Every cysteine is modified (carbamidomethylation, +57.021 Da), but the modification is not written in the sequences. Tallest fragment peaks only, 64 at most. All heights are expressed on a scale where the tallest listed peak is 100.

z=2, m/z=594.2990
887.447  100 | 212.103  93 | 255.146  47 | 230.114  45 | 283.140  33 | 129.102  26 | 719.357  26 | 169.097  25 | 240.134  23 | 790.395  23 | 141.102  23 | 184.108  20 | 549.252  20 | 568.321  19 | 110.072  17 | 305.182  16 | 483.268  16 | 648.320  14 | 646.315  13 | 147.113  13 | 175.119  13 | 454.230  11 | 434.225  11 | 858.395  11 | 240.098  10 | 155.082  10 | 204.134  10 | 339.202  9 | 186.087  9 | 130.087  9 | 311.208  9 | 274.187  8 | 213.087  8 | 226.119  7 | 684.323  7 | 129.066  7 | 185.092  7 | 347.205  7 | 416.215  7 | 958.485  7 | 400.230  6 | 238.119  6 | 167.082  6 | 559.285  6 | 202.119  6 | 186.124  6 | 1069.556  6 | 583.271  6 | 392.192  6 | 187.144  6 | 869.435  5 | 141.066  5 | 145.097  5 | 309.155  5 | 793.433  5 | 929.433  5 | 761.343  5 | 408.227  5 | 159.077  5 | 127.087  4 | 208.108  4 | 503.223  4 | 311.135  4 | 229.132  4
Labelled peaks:
147.113  y1 +K
204.134  y2 +G
305.182  y3 +T
434.225  y4 +E
549.252  y5 +D
648.320  y6 +V
719.357  y7 +A
790.395  y8 +A
887.447  y9 +P
958.485  y10 +A
129.066  b2 +AG
230.114  b3 +T
129.102  y1-H2O
130.087  y1-NH3
186.124  y2-H2O
416.215  y4-H2O
869.435  y9-H2O
212.103  b3-H2O
283.140  b4-H2O
202.119  a3
141.066  internal GT-H2O
141.102  internal AP-CO
159.077  internal GT
169.097  internal AP
240.134  internal APA
339.202  internal PAAV
454.230  internal PAAVD
583.271  internal PAAVDE
Potential peptides:
* AGTAPAAVDETGK | almost certain, 99%
Theoretical neutral mass: 1186.5830 Da
Backbone bonds with an ion: 11 of 12
Measured neutral mass: 1186.583 Da
Order not shown by the fragments: A1-G2

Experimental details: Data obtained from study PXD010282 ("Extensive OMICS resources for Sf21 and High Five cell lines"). The study's record names Spodoptera frugiperda and Trichoplusia ni. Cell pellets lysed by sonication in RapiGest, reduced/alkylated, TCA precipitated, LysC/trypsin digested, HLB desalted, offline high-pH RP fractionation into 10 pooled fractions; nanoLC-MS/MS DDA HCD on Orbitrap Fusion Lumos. Conditions of this sample: strain: Sf21; material: cells; extract: tryptic peptides, high pH reversed-phase prefractionated; method: MaxQuant Andromeda peak list, HCD FTMS. Peptides were produced with trypsin as the protease. Fragment m/z values are singly charged equivalents where a charge could be assigned, and as recorded otherwise.